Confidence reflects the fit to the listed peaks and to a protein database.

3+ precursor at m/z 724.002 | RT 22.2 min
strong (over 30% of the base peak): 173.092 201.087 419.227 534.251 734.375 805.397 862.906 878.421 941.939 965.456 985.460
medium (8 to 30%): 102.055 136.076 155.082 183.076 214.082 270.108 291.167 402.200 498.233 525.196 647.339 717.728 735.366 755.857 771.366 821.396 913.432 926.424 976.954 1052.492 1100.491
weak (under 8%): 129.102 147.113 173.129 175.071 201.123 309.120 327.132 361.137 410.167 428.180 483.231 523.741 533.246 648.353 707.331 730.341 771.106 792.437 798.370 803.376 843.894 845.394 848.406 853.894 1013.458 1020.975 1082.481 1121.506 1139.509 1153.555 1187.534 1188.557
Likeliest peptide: EASGTDVRQSSSSGSSIDQGSK, probability 0.99
Formula: C83H140N28O40
Share of listed intensity explained: 80%
Cleavages seen: 18 of 21
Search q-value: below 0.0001
Source protein: Spartin (Spart, Q8R1X6)
Measured neutral mass: 2168.984 Da
Order taken from the database: R8-S10, G20-S21
Interpreted peaks: a_1 (102.06) | y_1-18 (129.10) | y_1 (147.11) | a_2 (173.09) | int(SI-28) (173.13) | int(SS) (175.07) | b_2-18 (183.08) | b_2 (201.09) | int(SI) (201.12) | b_3-18 (270.11) | y_3 (291.17) | b_4-18 (327.13) | int(SGTD) (361.14) | y_4-17 (402.20) | y_4 (419.23) | b_5-18 (428.18) | y_10^2+ (483.23) | y_5 (534.25) | y_6 (647.34) | y_7 (734.38) | y_15^2+ (755.86) | b_8-18 (798.37) | y_8-18 (803.38) | y_16^2+ (805.40) | y_8 (821.40) | y_17-18^2+ (853.89) | y_17^2+ (862.91) | y_9 (878.42) | y_18^2+ (913.43) | b_9-18 (926.42) | y_19^2+ (941.94) | y_10 (965.46) | y_20-17^2+ (976.95) | y_20^2+ (985.46) | b_10-18 (1013.46) | y_21^2+ (1020.98) | y_11 (1052.49) | b_11-18 (1100.49) | y_12-18 (1121.51) | y_12 (1139.51) | b_12-18 (1187.53)

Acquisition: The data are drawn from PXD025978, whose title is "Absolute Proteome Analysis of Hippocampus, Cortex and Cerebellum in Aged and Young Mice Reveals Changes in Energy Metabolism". Derived from Mus musculus. Sample conditions: strain: C57BL/10J; extract: SDS lysate, MED FASP LysC and trypsin digest. Proteolysis was carried out with trypsin. Instrument: Q Exactive HF (fragmentation by HCD).